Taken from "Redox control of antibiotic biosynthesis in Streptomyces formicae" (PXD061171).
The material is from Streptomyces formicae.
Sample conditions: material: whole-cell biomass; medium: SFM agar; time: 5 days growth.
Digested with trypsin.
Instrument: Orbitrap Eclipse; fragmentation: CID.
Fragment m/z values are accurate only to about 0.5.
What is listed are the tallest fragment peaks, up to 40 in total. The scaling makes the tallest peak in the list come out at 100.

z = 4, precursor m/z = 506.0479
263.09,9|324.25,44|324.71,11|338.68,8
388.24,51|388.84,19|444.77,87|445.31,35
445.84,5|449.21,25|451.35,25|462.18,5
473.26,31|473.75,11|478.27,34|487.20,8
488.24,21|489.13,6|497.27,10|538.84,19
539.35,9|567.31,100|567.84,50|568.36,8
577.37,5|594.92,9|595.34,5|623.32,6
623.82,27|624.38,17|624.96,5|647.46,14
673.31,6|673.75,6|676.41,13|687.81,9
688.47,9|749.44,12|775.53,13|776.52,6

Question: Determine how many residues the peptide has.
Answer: 15 residues in total.

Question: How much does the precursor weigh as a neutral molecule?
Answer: 2020.162 Da; that is (m/z − 1.00728) times 4.

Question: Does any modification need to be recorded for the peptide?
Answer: Affirmative: a TMTpro tag on the N-terminus and a TMTpro tag on K15.

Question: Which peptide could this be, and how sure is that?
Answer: [TMTpro]-SGGAVVLGGWGEPVK[TMTpro]
Probability correct: 99%

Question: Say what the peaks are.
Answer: 567.31 -> y8^2+, 444.77 -> b7^2+, 324.25 -> y3^2+, 478.27 -> a3, 473.26 -> b8^2+, 451.35 -> y1, 449.21 -> b2, 488.24 -> b3-H2O, 538.84 -> y7^2+, 647.46 -> y3, 676.41 -> b5, 775.53 -> b6, 749.44 -> y12-H2O^2+, 687.81 -> b12^2+, 594.92 -> b10^2+, 623.32 -> b11^2+, 489.13 -> b3-H2O isotope, 673.31 -> y10^2+, 577.37 -> b4

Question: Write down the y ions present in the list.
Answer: y1, y3, y7, y8 and y10.

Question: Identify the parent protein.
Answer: Methyltransferase (KY5_6657, A0A291QJQ8), residues 132 to 146.